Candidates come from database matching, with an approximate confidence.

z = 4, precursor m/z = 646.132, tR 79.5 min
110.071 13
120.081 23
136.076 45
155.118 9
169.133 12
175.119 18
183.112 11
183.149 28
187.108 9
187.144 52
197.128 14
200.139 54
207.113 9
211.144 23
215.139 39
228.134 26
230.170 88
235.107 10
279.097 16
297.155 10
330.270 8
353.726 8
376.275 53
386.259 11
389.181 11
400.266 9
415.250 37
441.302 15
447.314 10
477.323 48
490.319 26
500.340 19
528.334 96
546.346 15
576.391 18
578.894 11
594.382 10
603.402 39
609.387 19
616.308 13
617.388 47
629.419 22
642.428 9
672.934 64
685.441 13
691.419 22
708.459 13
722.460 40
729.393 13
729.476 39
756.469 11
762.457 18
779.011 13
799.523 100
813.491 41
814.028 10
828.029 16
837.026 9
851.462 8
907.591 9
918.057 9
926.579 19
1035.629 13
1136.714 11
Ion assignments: y1 +K[TMT6plex] (376.28) | y2 +N (490.32) | y3 +L (603.40) | y5 +PV (799.52) | y5 2+ (400.27) | y6 2+ +K[TMT6plex] (578.89) | y7 2+ +T (629.42) | y8 2+ +S (672.93) | y9 2+ +L (729.48) | y10 2+ +V (779.01) | y12 2+ +YD (918.06) | b2 +NL (228.13) | y4-NH3 (685.44) | b3-H2O (297.16) | b6-H2O (616.31) | b7-H2O (729.39) | a2 (200.14) | int. STK[TMT6plex]-H2O (528.33) | int. STK[TMT6plex] (546.35) | Imm-F (120.08) | Imm-Y (136.08) | whole tag (230.17)
Matches:
1. NLSFATIYDVLSTK[TMT6plex]PVLNK[TMT6plex], 0.99
PTMs: a TMT 6/10/11-plex tag on K14 and a TMT 6/10/11-plex tag on K19; Elemental formula: C114[13C]8H199N25[15N]2O33; Share of listed intensity explained: 50%; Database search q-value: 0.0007; Protein match: Acid ceramidase (Asah1, Q9WV54); Position in protein: 347-365; Organism: Mus musculus; Measured neutral mass: 2580.499 Da; Residues the ladder does not order: N1-L2, S3-I7, Y8-D9, P15-V16

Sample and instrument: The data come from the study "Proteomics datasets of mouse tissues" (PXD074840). The sample derives from Mus musculus. Conditions of this sample: strain: C57BL/6N; sex: male and female mixed in TMT set. For digestion, trypsin was used. Instrument: Orbitrap Exploris 240, HCD.